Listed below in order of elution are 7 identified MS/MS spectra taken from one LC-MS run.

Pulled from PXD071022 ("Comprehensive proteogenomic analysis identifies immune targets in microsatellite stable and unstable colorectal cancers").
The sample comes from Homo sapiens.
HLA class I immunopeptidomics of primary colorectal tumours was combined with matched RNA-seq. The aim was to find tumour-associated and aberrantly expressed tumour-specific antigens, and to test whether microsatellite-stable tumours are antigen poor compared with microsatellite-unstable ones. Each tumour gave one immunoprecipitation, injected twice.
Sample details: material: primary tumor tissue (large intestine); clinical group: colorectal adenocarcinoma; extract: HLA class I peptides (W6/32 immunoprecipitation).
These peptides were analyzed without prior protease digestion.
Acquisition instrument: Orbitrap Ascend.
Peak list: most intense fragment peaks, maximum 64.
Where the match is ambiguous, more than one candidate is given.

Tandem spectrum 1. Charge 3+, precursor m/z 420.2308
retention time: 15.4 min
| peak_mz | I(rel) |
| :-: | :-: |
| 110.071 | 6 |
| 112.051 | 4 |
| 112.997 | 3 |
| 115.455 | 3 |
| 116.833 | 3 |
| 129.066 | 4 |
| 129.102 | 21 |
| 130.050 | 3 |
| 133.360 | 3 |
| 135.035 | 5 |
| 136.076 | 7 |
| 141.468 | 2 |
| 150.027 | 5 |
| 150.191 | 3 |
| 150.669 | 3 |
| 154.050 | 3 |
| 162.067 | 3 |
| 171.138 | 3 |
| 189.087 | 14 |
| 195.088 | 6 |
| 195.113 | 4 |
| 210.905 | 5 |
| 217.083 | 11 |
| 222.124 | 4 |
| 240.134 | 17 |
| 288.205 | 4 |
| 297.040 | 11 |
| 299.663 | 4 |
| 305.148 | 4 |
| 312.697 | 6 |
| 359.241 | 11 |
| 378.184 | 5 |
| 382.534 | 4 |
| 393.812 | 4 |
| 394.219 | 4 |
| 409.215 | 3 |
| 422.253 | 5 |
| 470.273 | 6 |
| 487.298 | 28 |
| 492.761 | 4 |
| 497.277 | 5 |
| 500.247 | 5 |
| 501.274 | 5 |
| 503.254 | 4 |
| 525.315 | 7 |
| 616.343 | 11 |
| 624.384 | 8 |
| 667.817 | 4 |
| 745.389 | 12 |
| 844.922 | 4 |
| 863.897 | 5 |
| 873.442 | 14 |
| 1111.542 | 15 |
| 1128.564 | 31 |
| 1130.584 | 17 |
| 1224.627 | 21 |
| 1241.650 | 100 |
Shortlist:
- KEKQEEQARL [0.99]
Mods: none; Calculated monoisotopic mass: 1257.6677 Da; Mass error: +2.3 ppm; From protein: Laminin subunit beta-1 (LAMB1, P07942); Protein positions: 1368-1377; Residues whose order the peaks leave open: R9-L10
Fragment matches: b2-H2O 240.134, y2 288.205, y3 359.241, b6-NH3++ 378.184, y4-NH3 470.273, y4 487.298, y8-NH3++ 492.761, b4-NH3 497.277, y8++ 501.274, y5 616.343, y6 745.389, y7 873.442, y9 1130.584

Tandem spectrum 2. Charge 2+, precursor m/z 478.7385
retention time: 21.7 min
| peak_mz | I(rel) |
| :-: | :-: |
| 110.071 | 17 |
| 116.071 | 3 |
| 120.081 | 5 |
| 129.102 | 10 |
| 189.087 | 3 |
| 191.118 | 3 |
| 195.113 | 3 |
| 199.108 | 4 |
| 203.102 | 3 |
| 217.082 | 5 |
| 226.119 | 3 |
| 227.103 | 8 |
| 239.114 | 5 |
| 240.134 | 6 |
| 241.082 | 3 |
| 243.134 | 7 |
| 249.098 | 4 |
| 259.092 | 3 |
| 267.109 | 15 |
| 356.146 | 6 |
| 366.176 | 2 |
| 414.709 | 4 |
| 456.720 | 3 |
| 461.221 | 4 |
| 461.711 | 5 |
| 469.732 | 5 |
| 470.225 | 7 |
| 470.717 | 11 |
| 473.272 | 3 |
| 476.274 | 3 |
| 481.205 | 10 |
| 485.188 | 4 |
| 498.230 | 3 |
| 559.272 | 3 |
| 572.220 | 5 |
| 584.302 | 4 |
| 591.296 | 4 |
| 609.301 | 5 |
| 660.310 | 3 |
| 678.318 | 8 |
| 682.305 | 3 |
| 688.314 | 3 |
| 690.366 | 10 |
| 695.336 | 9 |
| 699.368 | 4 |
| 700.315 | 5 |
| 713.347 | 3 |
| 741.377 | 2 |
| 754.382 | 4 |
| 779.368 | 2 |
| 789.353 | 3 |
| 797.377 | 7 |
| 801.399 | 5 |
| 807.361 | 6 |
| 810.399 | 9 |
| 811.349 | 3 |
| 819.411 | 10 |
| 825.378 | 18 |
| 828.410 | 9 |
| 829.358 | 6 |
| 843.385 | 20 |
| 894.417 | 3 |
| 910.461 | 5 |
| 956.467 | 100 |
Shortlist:
- HEVDKSEL [0.99]
Mods: none; Calculated monoisotopic mass: 955.4611 Da; Mass error: +1.4 ppm; From protein: Ras GTPase-activating protein-binding protein 1 (G3BP1, Q13283); Protein positions: 349-356; Residues whose order the peaks leave open: S6-E7
Fragment matches: imm. H 110.071, a2 239.114, y2-H2O 243.134, b2-H2O 249.098, b2 267.109, b3 366.176, precursor-H2O++ 469.732, precursor-NH3++ 470.225, y4 476.274, b4 481.205, y5 591.296, b5 609.301, b6-H2O 678.318, y6 690.366, a7 797.377, y7-H2O 801.399, b7-H2O 807.361, y7 819.411, b7 825.378, precursor 956.467

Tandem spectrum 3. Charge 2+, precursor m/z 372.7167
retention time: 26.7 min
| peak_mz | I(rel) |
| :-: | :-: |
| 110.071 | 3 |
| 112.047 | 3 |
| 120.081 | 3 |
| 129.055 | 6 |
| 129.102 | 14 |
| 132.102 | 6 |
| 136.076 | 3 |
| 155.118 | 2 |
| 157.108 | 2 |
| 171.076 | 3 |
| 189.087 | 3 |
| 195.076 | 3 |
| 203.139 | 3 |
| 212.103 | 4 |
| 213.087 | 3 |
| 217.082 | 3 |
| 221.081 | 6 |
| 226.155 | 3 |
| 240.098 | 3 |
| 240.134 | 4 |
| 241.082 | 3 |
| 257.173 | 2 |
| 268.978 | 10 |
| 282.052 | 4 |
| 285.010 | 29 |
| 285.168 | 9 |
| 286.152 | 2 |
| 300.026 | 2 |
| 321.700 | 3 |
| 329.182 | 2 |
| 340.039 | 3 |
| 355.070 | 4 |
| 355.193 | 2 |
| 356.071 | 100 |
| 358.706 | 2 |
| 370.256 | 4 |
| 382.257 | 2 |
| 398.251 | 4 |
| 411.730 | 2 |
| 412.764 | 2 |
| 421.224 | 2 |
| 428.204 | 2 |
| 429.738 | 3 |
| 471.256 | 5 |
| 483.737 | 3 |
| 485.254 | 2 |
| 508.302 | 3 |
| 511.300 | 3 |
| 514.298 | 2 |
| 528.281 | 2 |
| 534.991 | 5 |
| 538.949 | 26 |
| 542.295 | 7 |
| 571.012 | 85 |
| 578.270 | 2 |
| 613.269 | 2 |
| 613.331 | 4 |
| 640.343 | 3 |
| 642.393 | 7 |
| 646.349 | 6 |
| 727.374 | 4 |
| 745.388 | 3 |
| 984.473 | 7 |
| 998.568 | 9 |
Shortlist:
- KEAAAAAL [0.90]
Mods: none; Calculated monoisotopic mass: 743.4178 Da; Mass error: +1.5 ppm; From protein: NAD(P)H dehydrogenase [quinone] 1 (NQO1, P15559); Protein positions: 23-30; Residues whose order the peaks leave open: K1-A3
Fragment matches: y1 132.102, y2 203.139, b2-H2O 240.134, b3 329.182, b5 471.256, a6 514.298, b6 542.295, b7 613.331

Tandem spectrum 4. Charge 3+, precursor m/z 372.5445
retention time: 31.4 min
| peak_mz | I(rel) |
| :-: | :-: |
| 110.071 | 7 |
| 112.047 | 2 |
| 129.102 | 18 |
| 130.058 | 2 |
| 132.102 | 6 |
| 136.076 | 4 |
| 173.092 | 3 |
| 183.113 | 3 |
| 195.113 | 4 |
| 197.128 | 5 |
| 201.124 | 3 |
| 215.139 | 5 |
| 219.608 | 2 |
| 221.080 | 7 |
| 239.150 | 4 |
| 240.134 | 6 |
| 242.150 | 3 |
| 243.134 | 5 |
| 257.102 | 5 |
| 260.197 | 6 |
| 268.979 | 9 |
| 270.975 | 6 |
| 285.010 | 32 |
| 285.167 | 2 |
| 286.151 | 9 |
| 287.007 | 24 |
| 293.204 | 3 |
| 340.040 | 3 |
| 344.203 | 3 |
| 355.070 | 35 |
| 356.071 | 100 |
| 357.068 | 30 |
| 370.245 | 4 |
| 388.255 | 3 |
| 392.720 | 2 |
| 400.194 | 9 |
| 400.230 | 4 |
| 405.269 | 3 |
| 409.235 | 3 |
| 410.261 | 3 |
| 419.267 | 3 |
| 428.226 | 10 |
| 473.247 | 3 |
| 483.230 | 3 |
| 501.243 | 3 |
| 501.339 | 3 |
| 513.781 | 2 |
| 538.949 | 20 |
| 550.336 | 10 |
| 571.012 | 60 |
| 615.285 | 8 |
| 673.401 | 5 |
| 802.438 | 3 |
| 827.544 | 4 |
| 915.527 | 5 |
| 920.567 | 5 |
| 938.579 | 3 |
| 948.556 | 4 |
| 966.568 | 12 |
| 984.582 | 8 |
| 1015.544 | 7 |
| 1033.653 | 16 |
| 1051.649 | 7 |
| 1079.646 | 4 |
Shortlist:
- RENTNLQKL [0.90]
Mods: none; Calculated monoisotopic mass: 1114.6095 Da; Mass error: +2.0 ppm; From protein: Epidermal growth factor receptor substrate 15 (EPS15, P42566); Protein positions: 379-387; Residues whose order the peaks leave open: R1-E2
Fragment matches: y1 132.102, y2 260.197, b2 286.151, y3-H2O 370.245, y3 388.255, b3 400.194, a4 473.247, b4-H2O 483.230, b4 501.243, y4 501.339, b5 615.285

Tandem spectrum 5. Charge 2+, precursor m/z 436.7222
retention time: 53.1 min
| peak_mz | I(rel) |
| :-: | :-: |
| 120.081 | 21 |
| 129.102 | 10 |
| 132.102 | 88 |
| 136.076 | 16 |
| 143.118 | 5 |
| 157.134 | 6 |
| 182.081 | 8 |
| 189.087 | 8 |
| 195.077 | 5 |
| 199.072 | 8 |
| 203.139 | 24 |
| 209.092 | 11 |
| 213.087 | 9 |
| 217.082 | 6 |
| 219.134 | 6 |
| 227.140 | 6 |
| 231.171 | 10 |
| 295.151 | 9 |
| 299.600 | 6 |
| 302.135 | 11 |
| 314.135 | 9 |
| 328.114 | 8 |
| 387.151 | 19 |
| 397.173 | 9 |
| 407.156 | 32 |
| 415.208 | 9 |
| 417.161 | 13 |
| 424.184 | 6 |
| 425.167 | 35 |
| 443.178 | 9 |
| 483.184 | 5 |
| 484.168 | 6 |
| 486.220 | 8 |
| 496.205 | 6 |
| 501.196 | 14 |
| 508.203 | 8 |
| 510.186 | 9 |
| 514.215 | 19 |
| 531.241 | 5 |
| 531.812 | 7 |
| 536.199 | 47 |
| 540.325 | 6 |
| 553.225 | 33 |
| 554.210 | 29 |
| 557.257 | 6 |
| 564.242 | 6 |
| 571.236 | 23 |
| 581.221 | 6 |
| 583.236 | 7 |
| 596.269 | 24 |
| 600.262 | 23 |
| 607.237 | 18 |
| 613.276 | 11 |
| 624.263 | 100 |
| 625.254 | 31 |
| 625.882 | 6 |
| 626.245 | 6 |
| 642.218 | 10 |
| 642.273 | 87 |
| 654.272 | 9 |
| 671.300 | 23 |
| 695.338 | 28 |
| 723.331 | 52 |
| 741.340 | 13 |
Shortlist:
- QPDTEAVL [0.90]
Mods: none; Calculated monoisotopic mass: 871.4287 Da; Mass error: +1.3 ppm; From protein: Methylosome subunit pICln (CLNS1A, P54105); Protein positions: 20-27; Residues whose order the peaks leave open: Q1-E5
Fragment matches: y1 132.102, internal-DT-CO 189.087, internal-DT-H2O 199.072, b2-NH3 209.092, internal-PD 213.087, internal-DT 217.082, y2 231.171, internal-TEA 302.135, internal-PDT 314.135, internal-DTEA 417.161, b4-H2O 424.184, b4-NH3 425.167, internal-PDTE 443.178, internal-PDTEA 514.215, b5-H2O 553.225, b5-NH3 554.210, b5 571.236, b6-H2O 624.263, b6 642.273, b7-H2O 723.331, b7 741.340

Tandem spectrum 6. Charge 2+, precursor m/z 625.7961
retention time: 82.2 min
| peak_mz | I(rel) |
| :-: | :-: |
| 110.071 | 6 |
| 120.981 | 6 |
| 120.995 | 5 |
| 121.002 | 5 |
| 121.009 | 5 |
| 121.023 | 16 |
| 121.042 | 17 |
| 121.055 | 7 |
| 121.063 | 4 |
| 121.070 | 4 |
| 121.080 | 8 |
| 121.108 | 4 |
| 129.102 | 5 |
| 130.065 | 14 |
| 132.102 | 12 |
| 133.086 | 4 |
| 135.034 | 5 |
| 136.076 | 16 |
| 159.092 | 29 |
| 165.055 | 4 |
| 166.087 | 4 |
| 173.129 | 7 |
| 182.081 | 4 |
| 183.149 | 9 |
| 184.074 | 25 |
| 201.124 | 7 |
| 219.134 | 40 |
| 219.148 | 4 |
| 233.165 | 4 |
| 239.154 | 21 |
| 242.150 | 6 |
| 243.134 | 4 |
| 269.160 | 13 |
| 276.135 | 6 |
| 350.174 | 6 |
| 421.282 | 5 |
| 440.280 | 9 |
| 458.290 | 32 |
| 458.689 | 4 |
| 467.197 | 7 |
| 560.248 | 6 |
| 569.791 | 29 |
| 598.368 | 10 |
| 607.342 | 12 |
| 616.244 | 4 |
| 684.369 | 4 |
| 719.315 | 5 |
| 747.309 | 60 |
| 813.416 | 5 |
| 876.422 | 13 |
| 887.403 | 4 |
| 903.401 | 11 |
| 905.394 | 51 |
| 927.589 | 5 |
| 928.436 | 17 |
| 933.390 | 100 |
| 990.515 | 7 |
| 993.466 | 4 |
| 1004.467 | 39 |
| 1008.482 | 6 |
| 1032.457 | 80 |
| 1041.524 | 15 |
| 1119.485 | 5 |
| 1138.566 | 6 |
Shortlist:
- REMESNWVSL [0.90]
Mods: none; Calculated monoisotopic mass: 1249.5761 Da; Mass error: +1.2 ppm; From protein: Pre-mRNA-splicing factor SPF27 (BCAS2, O75934); Protein positions: 179-188; Residues whose order the peaks leave open: R1-N6
Fragment matches: y1 132.102, imm. W 159.092, y2-H2O 201.124, y2 219.134, b7-NH3++ 458.689, b7++ 467.197, b9++ 560.248, b5-NH3 616.244, a6 719.315, b6 747.309, a7 905.394, b7 933.390, a8 1004.467, b8 1032.457, b9 1119.485

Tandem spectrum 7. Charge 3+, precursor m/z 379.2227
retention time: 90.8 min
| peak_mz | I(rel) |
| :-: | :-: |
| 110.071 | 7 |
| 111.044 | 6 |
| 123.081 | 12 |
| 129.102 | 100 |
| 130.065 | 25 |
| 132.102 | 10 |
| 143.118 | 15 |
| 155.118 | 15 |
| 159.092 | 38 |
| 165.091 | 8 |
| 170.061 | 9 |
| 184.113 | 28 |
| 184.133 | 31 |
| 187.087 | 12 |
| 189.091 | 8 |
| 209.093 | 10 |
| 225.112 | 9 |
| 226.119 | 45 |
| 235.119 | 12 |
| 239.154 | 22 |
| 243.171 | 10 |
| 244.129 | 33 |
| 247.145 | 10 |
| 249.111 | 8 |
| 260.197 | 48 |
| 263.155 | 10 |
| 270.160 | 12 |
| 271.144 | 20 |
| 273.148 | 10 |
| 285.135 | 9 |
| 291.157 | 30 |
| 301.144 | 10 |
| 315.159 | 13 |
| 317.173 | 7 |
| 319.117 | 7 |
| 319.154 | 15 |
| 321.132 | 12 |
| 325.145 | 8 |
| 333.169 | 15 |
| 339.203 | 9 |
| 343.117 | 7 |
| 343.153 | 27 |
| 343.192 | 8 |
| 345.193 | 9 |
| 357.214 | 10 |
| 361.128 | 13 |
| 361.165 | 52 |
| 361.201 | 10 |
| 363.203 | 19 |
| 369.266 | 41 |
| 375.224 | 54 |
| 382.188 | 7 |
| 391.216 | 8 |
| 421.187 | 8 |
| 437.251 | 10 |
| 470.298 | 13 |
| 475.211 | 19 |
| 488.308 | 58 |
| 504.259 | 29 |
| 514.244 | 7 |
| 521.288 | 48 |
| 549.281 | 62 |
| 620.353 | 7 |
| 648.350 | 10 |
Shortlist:
- KYAWVLDKL [0.99]
Mods: none; Calculated monoisotopic mass: 1134.6437 Da; Mass error: +2.2 ppm; Residues whose order the peaks leave open: K1-A3
Fragment matches: y1 132.102, imm. W 159.092, y2-NH3 243.171, y2 260.197, b3-H2O 345.193, y3-H2O 357.214, b3 363.203, y3 375.224, internal-YAW 421.187, y4-H2O 470.298, y4 488.308, a4 521.288, b4 549.281, a5 620.353, b5 648.350